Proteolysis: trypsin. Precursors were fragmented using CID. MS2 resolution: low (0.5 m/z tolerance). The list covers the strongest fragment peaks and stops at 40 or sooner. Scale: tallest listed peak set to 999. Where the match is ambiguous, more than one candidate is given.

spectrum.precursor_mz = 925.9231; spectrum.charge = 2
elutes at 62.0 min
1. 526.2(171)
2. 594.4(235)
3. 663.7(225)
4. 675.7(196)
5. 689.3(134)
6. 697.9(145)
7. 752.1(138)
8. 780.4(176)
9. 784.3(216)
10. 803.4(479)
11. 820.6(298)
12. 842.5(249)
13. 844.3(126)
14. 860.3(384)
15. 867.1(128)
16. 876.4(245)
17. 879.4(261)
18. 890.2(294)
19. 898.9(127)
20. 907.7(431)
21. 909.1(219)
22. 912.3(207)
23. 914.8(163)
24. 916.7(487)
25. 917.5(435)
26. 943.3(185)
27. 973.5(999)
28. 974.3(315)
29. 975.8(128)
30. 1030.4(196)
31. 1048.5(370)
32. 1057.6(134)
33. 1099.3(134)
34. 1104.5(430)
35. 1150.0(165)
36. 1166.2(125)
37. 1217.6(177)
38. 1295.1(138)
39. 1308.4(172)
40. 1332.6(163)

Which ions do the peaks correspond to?
526.2 (y4) | 689.3 (y5) | 803.4 (y6) | 916.7 (parent-18^2) | 973.5 (y8) | 1048.5 (b10) | 1104.5 (y9) | 1217.6 (y10) | 1332.6 (y11)

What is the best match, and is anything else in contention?
LASSC[+57.0215]DIMGLNYYTSR
ID confidence: confident

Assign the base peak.
You are looking at y8 at m/z 973.5, which corresponds to the last 8 residues (GLNYYTSR), charge 1+.

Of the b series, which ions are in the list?
b10.